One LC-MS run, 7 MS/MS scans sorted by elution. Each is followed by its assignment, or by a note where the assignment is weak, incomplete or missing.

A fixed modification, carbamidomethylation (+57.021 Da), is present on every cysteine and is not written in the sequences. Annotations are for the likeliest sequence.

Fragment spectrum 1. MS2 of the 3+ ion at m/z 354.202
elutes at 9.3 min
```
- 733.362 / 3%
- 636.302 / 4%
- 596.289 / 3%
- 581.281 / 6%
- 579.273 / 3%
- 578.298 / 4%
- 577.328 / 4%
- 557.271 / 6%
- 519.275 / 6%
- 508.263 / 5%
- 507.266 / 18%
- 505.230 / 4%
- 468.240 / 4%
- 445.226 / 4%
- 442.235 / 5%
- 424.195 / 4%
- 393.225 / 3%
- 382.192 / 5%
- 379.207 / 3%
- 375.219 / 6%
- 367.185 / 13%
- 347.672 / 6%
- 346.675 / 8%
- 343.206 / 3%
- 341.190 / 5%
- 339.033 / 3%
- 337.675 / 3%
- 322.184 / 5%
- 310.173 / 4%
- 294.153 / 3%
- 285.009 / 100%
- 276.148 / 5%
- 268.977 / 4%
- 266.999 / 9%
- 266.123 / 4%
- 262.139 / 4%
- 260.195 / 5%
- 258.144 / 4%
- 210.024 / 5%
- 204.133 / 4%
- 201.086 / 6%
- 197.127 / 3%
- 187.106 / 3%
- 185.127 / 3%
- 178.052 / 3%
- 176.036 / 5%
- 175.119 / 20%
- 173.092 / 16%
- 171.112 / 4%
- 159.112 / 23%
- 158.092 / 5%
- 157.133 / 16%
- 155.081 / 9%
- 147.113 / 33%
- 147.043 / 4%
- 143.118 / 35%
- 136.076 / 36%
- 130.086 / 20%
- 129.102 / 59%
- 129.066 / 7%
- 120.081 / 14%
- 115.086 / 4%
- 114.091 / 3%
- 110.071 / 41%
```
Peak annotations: 147.113: y1, 204.133: y2, 341.190: y3, 346.675: y6²⁺, 382.192: y7²⁺, 185.127: b2, 129.102: y1-H2O, 130.086: y1-NH3, 187.106: y2-NH3, 157.133: a2, 322.184: int IAH, 110.071: H immonium
Interpretation: AIIAHVDHGK
Probability: 0.98
Other contenders: none
Explained intensity: 30%; Measured neutral mass: 1059.584 Da; Cleavage: one end was not made by the enzyme; Order taken from the database: A1-I2, H5-D7

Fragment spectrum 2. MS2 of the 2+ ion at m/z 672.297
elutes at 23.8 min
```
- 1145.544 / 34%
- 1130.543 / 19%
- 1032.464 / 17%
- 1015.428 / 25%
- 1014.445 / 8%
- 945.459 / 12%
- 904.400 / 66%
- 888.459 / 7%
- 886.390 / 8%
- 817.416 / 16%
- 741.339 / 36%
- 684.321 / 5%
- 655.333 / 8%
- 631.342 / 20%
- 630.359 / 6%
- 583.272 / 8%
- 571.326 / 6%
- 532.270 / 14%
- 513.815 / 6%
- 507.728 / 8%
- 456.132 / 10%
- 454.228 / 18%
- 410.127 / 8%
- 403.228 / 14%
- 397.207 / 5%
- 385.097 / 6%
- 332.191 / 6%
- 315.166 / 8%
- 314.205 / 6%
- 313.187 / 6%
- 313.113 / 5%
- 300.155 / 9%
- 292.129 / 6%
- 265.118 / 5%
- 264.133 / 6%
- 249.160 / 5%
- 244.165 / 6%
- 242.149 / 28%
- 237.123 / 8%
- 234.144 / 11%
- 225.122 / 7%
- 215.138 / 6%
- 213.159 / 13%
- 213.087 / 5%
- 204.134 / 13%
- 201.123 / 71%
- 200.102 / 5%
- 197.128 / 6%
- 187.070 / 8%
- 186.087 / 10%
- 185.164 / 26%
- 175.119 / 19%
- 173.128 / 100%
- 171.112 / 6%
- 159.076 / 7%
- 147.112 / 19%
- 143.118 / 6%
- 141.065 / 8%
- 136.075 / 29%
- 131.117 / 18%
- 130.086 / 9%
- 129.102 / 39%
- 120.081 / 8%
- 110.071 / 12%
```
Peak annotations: 147.112: y1, 204.134: y2, 332.191: y3, 403.228: y4, 532.270: y5, 631.342: y6, 817.416: y7, 888.459: y8, 187.070: b2, 456.132: b5, 129.102: y1-H2O, 130.086: y1-NH3, 315.166: y3-NH3, 159.076: a2
Interpretation: ADN[Ammonia-loss]GDAWVEAQGK
Probability: 0.70
Other contenders: anything else (confidence 0.30)
Measured neutral mass: 1342.579 Da

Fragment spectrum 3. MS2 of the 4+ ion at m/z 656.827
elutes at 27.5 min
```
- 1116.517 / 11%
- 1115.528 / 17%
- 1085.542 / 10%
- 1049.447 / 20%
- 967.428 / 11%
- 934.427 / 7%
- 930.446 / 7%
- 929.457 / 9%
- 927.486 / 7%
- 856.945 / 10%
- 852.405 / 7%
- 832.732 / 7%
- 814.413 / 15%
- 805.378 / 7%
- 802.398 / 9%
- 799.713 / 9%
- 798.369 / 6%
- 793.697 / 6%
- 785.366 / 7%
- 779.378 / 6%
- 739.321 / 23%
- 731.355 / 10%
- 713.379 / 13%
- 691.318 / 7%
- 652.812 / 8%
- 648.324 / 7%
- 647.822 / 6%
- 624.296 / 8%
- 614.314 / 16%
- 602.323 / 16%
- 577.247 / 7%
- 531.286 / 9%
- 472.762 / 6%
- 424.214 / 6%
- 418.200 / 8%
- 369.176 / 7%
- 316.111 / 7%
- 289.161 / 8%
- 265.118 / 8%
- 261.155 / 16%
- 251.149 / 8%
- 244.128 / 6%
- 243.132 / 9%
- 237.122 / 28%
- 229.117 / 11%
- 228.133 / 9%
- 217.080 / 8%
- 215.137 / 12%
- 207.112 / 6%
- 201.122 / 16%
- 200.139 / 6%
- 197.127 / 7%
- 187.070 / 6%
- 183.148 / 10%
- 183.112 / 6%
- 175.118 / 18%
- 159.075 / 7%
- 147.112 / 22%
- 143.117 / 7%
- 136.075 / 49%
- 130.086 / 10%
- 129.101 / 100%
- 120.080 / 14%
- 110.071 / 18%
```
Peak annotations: 175.118: y1, 289.161: y2, 418.200: y3, 531.286: y4, 602.323: y5, 731.355: y6, 802.398: y7, 930.446: y8, 1115.528: y11, 691.318: y13²⁺, 798.369: y15²⁺, 799.713: y22³⁺, 832.732: y23³⁺, 779.378: b22³⁺, 785.366: y7-NH3, 739.321: y14-NH3²⁺
Interpretation: KVEVTKENTTIIDGAGQAEAIENR, carrying a calcium ion in place of two protons (+37.947 Da) at an undetermined site
Probability: 0.90
Other contenders: none
Measured neutral mass: 2623.279 Da

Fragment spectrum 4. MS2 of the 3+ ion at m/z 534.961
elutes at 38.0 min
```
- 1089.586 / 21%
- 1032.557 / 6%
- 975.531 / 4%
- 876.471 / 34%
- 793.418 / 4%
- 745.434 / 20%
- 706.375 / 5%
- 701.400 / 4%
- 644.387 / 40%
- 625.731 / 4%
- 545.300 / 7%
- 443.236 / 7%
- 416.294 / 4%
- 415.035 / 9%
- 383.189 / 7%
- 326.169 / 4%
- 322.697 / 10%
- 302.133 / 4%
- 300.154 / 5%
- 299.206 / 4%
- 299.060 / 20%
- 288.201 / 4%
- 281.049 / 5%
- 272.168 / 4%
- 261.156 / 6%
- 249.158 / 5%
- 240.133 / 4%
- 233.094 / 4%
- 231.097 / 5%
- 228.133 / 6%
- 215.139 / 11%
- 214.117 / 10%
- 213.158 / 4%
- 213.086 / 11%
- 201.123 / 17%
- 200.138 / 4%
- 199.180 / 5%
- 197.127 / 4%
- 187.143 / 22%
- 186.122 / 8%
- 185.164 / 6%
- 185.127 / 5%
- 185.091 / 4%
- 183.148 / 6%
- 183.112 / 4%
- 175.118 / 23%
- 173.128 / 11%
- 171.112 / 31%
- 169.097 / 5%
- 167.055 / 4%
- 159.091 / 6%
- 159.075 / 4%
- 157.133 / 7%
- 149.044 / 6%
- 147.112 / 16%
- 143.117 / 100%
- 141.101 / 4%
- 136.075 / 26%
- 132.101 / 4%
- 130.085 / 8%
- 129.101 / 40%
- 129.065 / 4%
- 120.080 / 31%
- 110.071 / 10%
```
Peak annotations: 175.118: y1, 416.294: y3, 644.387: y5, 322.697: y5²⁺, 745.434: y6, 876.471: y7, 975.531: y8, 1032.557: y9, 1089.586: y10, 545.300: y10²⁺, 171.112: b2, 300.154: b3, 200.138: y3-NH3²⁺, 383.189: b4-H2O, 706.375: b14-NH3²⁺, 143.117: a2, 187.143: int TL-CO, 197.127: int TL-H2O, 213.086: int ET-H2O, 214.117: int GGV, 215.139: int TL, 228.133: int LGG, 231.097: int ET, 233.094: int MT
Interpretation: GIETLGGVMTPMIKR
Probability: 0.99
Other contenders: none
Explained intensity: 54%; Measured neutral mass: 1601.861 Da; Cleavage: one end was not made by the enzyme; Order taken from the database: G1-I2, T4-L5, P11-M12, I13-K14

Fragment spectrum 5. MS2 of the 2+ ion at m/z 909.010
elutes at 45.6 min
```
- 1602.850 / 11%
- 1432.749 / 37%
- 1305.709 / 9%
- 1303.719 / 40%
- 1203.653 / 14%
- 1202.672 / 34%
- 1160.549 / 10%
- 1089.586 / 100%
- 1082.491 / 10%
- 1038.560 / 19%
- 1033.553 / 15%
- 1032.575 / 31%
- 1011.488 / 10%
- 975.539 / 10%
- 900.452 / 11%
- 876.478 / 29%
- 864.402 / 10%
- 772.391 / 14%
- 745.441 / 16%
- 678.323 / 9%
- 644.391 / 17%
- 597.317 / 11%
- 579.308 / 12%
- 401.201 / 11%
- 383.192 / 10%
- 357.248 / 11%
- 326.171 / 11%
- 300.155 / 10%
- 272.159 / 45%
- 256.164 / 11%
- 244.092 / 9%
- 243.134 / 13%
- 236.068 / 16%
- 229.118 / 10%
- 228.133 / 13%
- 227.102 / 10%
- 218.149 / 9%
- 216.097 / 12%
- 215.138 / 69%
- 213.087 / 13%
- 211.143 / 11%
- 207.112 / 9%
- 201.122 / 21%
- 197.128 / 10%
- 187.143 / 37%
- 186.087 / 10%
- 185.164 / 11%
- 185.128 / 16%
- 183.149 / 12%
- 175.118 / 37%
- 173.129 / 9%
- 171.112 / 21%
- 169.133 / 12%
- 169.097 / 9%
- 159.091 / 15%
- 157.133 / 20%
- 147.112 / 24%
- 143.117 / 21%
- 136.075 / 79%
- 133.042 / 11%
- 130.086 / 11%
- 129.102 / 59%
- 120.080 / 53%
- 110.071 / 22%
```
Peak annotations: 175.118: y1, 644.391: y5, 745.441: y6, 876.478: y7, 975.539: y8, 1032.575: y9, 1089.586: y10, 1202.672: y11, 1303.719: y12, 1432.749: y13, 1602.850: y15, 215.138: b2, 272.159: b3, 197.128: b2-H2O, 597.317: b6-H2O, 187.143: a2, 143.117: int LG-CO, 171.112: int LG, 228.133: int LGG, 243.134: int IE, 300.155: int GIE, 401.201: int GIET
Interpretation: TLGIETLGGVMTPMIKR
Probability: 0.99
Other contenders: none
Explained intensity: 48%; Measured neutral mass: 1816.005 Da; Cleavage: one end was not made by the enzyme; Order taken from the database: T1-L2, P13-K16

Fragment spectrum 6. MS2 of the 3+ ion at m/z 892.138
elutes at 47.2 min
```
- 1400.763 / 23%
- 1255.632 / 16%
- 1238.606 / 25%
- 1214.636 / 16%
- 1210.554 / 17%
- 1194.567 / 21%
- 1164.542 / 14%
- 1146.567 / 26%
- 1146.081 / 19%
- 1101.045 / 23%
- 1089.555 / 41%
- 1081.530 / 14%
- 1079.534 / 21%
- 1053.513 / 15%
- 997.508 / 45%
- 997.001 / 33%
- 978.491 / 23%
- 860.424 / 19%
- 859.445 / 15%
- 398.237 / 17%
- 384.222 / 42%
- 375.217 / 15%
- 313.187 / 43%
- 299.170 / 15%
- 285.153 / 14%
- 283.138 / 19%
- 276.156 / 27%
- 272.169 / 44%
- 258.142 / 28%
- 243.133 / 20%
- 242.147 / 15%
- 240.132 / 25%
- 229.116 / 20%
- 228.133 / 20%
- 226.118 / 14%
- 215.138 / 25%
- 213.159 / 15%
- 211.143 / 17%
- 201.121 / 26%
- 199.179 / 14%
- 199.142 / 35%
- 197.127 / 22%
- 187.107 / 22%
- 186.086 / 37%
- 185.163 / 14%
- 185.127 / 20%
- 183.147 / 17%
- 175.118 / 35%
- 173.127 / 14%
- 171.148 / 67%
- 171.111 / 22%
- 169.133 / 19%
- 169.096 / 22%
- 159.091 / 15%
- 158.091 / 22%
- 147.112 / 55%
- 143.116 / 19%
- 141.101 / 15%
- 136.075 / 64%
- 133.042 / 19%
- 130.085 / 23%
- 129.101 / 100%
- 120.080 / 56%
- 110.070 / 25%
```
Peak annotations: 147.112: y1, 276.156: y2, 375.217: y3, 978.491: y8, 1079.534: y9, 997.001: y18²⁺, 1089.555: y20²⁺, 1146.081: y21²⁺, 1238.606: y23²⁺, 199.142: b2, 313.187: b3, 384.222: b4, 1214.636: b12, 1101.045: b21²⁺, 129.101: y1-H2O, 130.085: y1-NH3, 258.142: y2-H2O, 1255.632: b24-H2O²⁺, 171.148: a2, 242.147: int ALG, 283.138: int GQP, 285.153: int VNA, 299.170: int NAL, 398.237: int VNAL, 120.080: F immonium, 997.508: y18²⁺ 13C
Interpretation: VVNALGQPIDGKGPINTELFDVVEK plus a sodium ion in place of a proton (+21.982 Da), site not determined
Probability: 0.40
Other contenders: anything else (confidence 0.60)
Measured neutral mass: 2673.392 Da

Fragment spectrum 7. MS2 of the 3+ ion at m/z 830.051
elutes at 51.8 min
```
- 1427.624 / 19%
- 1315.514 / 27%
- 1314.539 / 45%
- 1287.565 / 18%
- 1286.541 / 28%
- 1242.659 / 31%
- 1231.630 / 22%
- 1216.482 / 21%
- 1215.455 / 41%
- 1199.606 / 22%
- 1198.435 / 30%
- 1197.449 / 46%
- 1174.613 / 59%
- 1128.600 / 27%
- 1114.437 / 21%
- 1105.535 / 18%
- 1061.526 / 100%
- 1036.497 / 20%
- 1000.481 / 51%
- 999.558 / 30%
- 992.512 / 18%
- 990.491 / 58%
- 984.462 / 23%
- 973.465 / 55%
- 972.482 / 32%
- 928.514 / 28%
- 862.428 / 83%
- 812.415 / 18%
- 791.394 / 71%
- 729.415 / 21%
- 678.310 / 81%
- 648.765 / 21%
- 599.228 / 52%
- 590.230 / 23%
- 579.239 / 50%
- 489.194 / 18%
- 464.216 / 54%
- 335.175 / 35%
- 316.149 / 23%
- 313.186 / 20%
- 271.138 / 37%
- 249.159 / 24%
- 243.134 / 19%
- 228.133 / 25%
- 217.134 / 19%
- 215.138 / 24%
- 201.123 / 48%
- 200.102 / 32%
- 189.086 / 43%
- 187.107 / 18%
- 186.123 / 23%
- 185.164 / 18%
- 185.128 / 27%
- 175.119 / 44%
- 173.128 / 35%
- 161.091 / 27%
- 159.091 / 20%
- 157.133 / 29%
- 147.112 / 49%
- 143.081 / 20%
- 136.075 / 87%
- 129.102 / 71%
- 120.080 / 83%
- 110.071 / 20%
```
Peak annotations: 147.112: y1, 335.175: y3, 464.216: y4, 579.239: y5, 678.310: y6, 791.394: y7, 862.428: y8, 990.491: y9, 1061.526: y10, 1174.613: y11, 1000.481: y20²⁺, 189.086: b2, 489.194: b5, 1314.539: b14, 1427.624: b15, 129.102: y1-H2O, 972.482: y9-H2O, 973.465: y9-NH3, 1197.449: b13-H2O, 1198.435: b13-NH3, 161.091: a2, 1286.541: a14, 157.133: int LA-CO, 173.128: int TV-CO, 185.128: int LA, 200.102: int AQ, 201.123: int TV, 271.138: int AQA, 313.186: int LAQ
Interpretation: TSDNAGDGTTTATVLAQAIVDEGMK with a sodium ion in place of a proton (+21.982 Da) (unlocalised)
Probability: 0.90
Other contenders: none
Measured neutral mass: 2487.131 Da

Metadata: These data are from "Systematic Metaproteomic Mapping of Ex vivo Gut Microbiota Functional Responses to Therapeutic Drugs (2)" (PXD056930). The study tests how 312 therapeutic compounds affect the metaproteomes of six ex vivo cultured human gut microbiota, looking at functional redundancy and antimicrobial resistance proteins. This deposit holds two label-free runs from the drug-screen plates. Conditions of this sample: organism: human gut metagenome; material: feces (ex vivo cultured gut microbiota). Enzyme used for proteolysis: trypsin. The mass spectrometer used was Orbitrap Exploris 480, with HCD as the fragmentation method.